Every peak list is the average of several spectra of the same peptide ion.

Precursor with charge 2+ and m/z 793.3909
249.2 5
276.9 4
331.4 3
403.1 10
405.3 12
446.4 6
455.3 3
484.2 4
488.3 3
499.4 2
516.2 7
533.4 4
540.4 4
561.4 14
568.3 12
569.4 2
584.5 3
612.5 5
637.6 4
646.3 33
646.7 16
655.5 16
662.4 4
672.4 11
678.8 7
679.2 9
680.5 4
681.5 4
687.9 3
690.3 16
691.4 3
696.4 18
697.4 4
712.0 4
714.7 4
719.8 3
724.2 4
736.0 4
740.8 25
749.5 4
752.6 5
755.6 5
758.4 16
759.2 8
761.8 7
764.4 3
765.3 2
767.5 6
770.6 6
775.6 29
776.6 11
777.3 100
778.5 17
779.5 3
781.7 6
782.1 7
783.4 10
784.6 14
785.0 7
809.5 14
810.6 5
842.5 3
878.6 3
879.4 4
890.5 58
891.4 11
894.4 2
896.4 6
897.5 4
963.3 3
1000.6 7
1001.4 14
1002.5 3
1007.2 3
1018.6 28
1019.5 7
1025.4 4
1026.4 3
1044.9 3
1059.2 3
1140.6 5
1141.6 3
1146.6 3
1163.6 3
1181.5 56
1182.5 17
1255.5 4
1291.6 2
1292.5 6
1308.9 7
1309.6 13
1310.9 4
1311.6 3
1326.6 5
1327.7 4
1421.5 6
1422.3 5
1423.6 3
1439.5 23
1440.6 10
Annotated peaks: y3 (331.4) | y4 (446.4) | y5 (561.4) | y6 (690.3) | y7 (777.3) | y8 (890.5) | y9 (1018.6) | y10 (1181.5) | y11(2+) (655.5) | b3 (405.3) | b4 (568.3) | b5 (696.4) | b6 (809.5) | b7 (896.4) | b8 (1025.4) | b9 (1140.6) | b10 (1255.5) | b11 (1326.6) | b12 (1439.5) | y6-H2O (672.4) | y9-H2O (1000.6) | y9-NH3 (1001.4) | y10-H2O (1163.6) | y11-H2O (1291.6) | y11-H2O(2+) (646.3) | b5-NH3 (679.2) | b7-H2O (878.6) | b7-NH3 (879.4) | a2 (249.2) | a4 (540.4) | y11 or b11-NH3 (1309.6) | precursor-H2O(2+) (784.6) | b4 13C (569.4) | y6 13C (691.4) | b5 13C (697.4) | b6 13C (810.6) | y8 13C (891.4) | b7 13C (897.5) | y9-NH3 13C (1002.5) | y9 13C (1019.5) | b8 13C (1026.4) | b9 13C (1141.6) | y10 13C (1182.5) | b11 13C (1327.7) | b12 13C (1440.6)
Suggested sequence: YLQYQISEDDAIK, 99%
Modified residues: none
Bond coverage: 11 of 12
Residues the ladder does not order: Y1-L2

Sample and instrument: organism=Schizosaccharomyces pombe. Fragmentation was done with CID. Low-resolution MS/MS; allow 0.5 m/z on fragment masses.